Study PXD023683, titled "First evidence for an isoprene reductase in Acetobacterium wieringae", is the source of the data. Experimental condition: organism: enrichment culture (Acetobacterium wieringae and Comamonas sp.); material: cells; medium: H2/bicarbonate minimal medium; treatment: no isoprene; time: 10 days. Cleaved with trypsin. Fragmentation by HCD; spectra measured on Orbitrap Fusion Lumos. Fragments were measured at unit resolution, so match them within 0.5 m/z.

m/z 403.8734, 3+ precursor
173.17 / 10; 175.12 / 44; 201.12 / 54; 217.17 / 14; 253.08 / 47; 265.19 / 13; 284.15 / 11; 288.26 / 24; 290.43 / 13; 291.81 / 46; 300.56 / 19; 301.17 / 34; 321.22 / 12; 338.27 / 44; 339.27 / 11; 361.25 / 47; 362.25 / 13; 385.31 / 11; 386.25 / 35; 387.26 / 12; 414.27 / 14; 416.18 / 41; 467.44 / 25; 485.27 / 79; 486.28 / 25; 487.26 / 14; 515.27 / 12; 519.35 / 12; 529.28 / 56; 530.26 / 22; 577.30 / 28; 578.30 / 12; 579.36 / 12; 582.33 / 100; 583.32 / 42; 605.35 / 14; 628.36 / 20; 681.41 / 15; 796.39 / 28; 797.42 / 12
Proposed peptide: IYHDVPFYR 99%
Chemical formula: C59H80N14O14
Calculated mass: 1208.5978 Da
Precursor mass error: +0.4 ppm
Matched intensity: 58%
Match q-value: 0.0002
Precursor neutral mass: 1208.598 Da
Peak assignments:
175.12 y1
338.27 y2
485.27 y3
582.33 y4
291.81 y4^2
681.41 y5
796.39 y6
467.44 y7^2
414.27 b3
529.28 b4
265.19 b4^2
628.36 b5
321.22 y2-NH3
386.25 a3
486.28 y3 iso1
530.26 b4 iso1
583.32 y4 iso1
797.42 y6 iso1